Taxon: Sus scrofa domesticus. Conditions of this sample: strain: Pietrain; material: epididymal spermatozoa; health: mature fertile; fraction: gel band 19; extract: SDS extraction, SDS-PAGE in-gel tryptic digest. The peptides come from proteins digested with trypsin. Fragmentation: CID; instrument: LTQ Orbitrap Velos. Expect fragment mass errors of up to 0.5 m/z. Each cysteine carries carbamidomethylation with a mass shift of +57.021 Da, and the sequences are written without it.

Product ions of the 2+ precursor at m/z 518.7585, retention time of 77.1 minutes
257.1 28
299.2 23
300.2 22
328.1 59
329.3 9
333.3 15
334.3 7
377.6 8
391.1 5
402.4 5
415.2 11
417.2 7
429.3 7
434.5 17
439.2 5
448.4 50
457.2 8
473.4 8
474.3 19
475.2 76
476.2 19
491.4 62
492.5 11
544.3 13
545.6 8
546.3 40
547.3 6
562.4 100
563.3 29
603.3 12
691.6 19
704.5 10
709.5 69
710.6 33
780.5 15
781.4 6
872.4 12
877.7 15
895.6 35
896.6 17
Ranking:
- [+42.0106]-VDAFAGTWK [confident]
PTMs: acetylation on the N-terminus
Formula: C49H69N11O14
Calculated monoisotopic mass: 1035.5025 Da
Precursor error: -0.1 ppm
Backbone bonds with an ion: 7 of 8
Ions assigned:
257.1 28 b2
299.2 23 none
300.2 22 none
328.1 59 b3
329.3 9 none
333.3 15 y2
334.3 7 none
377.6 8 none
391.1 5 y7++
402.4 5 none
415.2 11 none
417.2 7 y3-NH3
429.3 7 none
434.5 17 y3
439.2 5 y8-H2O++
448.4 50 y8++
457.2 8 b4-H2O
473.4 8 y4-H2O
474.3 19 y4-NH3
475.2 76 b4
476.2 19 b4 M+1
491.4 62 y4
492.5 11 y4 M+1
544.3 13 y5-H2O
545.6 8 none
546.3 40 b5
547.3 6 b5 M+1
562.4 100 y5
563.3 29 y5 M+1
603.3 12 b6
691.6 19 none
704.5 10 b7
709.5 69 y6
710.6 33 y6 M+1
780.5 15 y7
781.4 6 y7 M+1
872.4 12 b8-H2O
877.7 15 none
895.6 35 y8
896.6 17 y8 M+1